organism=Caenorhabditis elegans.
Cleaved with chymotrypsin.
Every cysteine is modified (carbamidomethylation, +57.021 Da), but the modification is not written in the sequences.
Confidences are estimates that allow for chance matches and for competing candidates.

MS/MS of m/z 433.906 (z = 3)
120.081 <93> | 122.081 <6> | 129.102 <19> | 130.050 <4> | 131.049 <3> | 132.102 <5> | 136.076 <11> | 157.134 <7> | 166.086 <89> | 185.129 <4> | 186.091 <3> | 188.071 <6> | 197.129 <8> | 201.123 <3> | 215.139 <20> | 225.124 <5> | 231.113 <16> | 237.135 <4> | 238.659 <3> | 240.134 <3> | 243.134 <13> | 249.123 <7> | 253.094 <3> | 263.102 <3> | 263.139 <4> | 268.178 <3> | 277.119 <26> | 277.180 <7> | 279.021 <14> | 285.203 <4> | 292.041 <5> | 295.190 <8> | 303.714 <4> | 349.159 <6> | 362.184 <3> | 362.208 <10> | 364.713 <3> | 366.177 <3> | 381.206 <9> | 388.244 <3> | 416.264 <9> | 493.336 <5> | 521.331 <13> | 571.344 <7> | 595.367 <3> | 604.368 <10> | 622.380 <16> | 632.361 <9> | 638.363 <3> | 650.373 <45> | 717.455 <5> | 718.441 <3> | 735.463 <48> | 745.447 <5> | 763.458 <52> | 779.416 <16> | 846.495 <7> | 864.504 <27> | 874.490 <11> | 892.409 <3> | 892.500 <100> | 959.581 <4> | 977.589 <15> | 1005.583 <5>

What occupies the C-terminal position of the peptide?
Phenylalanine, i.e. F.

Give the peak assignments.
ion	m/z
imm(F)	120.081
y(1)+	166.086
int. EL-CO	215.139
int. EL-H2O	225.124
int. VH	237.135
int. EL	243.134
b(2)-NH3+	268.178
y(2)-H2O+	277.119
b(2)+	285.203
int. VHE	366.177
a(4)+	493.336
b(4)+	521.331
a(5)+	622.380
b(5)-H2O+	632.361
b(5)+	650.373
a(6)+	735.463
b(6)-H2O+	745.447
b(6)+	763.458
a(7)+	864.504
b(7)-H2O+	874.490
b(7)+	892.500
a(8)+	977.589
b(8)+	1005.583

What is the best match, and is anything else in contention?
KRVHELEIEF, 99%

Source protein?
Nucleosome assembly protein 1-like 1 (nap-1, Q19007), residues 49 to 58.

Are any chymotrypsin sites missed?
The count is 1, after L6.

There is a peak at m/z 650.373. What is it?
The ion at m/z 650.373 is b(5)+, corresponding to the first 5 residues (KRVHE), charge 1+.